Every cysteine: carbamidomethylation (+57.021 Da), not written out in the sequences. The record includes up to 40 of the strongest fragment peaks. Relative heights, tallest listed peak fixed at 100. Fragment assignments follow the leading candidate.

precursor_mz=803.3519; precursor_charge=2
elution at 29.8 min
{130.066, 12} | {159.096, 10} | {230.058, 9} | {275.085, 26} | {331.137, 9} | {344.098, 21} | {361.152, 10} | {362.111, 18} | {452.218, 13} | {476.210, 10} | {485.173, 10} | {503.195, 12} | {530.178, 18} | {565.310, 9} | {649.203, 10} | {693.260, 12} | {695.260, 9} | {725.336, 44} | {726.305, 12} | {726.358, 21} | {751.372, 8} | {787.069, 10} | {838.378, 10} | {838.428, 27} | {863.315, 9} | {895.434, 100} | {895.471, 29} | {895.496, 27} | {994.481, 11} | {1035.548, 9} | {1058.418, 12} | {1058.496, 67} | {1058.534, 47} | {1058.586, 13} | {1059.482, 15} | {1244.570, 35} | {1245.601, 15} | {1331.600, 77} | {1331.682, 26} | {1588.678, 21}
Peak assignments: 275.085: b2, 344.098: b3-H2O, 362.111: b3, 452.218: y3, 530.178: b4-H2O, 565.310: y4, 725.336: y5, 838.428: y6, 895.434: y7, 1058.496: y8, 1244.570: y9, 1331.600: y10
Suggested sequence: CNSWYGICLNYR
Probability correct: 99%
Other contenders: none in contention
Modified residues: only the fixed ones
Chemical formula: C70H100N20O20S2
Theoretical neutral mass: 1604.6864 Da
Precursor error: +1.8 ppm
Matched intensity: 53%
Cleavages seen: 8 of 11
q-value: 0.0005
Protein: Regulator of microtubule dynamics protein 1 (T265_02268, A0A074ZZQ7)
Measured neutral mass: 1604.689 Da
Order not shown by the fragments: C1-N2, N10-R12

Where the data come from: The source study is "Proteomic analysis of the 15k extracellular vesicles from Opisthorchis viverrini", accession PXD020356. Biological source: Opisthorchis viverrini. The study characterises the proteome of the larger extracellular vesicles (microvesicles pelleting at 15,000 g) released by the liver fluke Opisthorchis viverrini. Vesicles were split into surface-exposed peptides, luminal cargo and membrane-associated proteins, and each fraction was analysed by LC-MS/MS. The enzyme used for digestion was trypsin. Spectra were acquired on TripleTOF 6600.